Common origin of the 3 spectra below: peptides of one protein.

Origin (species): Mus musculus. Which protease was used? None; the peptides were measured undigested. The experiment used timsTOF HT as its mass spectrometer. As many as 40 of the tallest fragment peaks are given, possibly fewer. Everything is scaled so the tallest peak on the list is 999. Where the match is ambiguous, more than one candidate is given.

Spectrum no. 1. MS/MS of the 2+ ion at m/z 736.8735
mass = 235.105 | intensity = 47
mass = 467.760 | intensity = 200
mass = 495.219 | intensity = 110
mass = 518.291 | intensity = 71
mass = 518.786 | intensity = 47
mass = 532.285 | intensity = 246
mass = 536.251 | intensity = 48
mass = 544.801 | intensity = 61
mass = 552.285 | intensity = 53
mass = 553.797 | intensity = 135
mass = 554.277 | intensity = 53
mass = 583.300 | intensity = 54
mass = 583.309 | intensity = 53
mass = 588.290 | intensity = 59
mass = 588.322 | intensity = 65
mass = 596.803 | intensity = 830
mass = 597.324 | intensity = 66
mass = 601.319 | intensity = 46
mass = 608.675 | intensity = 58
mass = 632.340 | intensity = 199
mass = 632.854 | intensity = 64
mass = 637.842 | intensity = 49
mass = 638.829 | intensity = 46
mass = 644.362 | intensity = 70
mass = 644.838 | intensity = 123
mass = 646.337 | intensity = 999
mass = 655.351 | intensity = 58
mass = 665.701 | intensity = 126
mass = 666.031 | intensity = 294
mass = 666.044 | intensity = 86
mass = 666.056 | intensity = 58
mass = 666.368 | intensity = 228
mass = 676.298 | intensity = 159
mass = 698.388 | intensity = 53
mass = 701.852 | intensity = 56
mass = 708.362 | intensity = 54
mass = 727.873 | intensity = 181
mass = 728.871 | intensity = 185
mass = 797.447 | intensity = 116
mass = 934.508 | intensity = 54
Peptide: ANSPKSIVHEEVY (99%)
Matched peaks: 467.760 is b9²⁺, 495.219 is internal VHEE, 532.285 is b10²⁺, 552.285 is y9²⁺, 588.290 is b11-NH3²⁺, 596.803 is b11²⁺, 646.337 is b12²⁺, 676.298 is y5, 698.388 is b7, 727.873 is parent-H2O²⁺, 797.447 is b8, 934.508 is b9

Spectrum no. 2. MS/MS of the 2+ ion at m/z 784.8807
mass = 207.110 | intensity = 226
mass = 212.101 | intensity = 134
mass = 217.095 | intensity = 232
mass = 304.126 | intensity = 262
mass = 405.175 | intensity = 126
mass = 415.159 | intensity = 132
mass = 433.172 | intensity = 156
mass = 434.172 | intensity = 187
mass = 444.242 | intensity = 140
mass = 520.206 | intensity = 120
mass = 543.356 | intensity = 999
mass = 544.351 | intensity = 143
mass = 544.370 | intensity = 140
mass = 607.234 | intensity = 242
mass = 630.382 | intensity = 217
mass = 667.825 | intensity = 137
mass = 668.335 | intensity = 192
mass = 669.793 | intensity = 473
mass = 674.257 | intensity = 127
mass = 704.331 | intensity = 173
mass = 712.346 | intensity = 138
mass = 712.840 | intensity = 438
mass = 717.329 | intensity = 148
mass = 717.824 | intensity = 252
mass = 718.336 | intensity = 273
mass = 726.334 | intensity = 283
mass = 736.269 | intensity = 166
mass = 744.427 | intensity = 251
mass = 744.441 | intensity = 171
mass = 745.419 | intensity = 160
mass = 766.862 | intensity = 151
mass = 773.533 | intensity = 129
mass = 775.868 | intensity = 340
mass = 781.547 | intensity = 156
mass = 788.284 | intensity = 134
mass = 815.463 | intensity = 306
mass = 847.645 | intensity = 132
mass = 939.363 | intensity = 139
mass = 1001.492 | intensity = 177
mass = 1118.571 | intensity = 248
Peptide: FSSESSEANSPKSIV (99%)
Matched peaks: 207.110 is a2, 217.095 is b2-H2O, 304.126 is b3-H2O, 433.172 is b4-H2O, 520.206 is b5-H2O, 543.356 is y5, 607.234 is b6-H2O, 630.382 is y6, 667.825 is y13²⁺, 669.793 is b13²⁺, 717.329 is b14-H2O²⁺, 717.824 is b14-NH3²⁺, 726.334 is b14²⁺, 736.269 is b7-H2O, 744.427 is y7, 775.868 is parent-H2O²⁺, 815.463 is y8, 939.363 is b9, 1118.571 is y11

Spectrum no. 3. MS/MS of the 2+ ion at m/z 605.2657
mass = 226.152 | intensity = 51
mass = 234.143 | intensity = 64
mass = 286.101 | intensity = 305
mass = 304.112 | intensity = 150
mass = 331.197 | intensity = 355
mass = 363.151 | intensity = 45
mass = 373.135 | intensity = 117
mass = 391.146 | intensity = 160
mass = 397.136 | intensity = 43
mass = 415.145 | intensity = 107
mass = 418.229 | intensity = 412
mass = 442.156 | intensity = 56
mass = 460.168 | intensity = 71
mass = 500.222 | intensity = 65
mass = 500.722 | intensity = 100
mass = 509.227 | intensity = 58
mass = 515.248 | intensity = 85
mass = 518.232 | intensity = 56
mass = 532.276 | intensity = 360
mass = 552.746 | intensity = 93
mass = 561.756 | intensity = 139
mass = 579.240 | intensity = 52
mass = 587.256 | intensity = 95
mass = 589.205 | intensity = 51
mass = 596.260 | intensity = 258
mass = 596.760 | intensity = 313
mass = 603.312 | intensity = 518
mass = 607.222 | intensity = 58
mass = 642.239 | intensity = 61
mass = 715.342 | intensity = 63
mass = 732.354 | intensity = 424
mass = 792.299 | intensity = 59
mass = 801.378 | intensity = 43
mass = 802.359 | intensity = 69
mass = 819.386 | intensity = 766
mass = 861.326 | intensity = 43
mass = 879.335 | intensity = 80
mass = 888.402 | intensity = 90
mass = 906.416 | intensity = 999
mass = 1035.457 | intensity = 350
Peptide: SSESSEANSPKS (99%)
Matched peaks: 234.143 is y2, 286.101 is b3-H2O, 304.112 is b3, 331.197 is y3, 363.151 is a4, 373.135 is b4-H2O, 391.146 is b4, 418.229 is y4, 460.168 is b5-H2O, 509.227 is y10-H2O²⁺, 515.248 is y5-NH3, 518.232 is y10²⁺, 532.276 is y5, 552.746 is b11²⁺, 561.756 is y11²⁺, 589.205 is b6-H2O, 596.260 is parent-H2O²⁺, 596.760 is parent-NH3²⁺, 603.312 is y6, 607.222 is b6, 732.354 is y7, 792.299 is b8, 801.378 is y8-H2O, 802.359 is y8-NH3, 819.386 is y8, 861.326 is b9-H2O, 879.335 is b9, 888.402 is y9-H2O, 906.416 is y9, 1035.457 is y10

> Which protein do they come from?
Seminal vesicle secretory protein 6 (Svs6, Q64356).

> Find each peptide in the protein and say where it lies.
FSSESSEANSPKSIV (35-49), SSESSEANSPKS (36-47), ANSPKSIVHEEVY (42-54).

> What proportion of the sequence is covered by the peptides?
Coverage: 20 of 99 residues, 20%.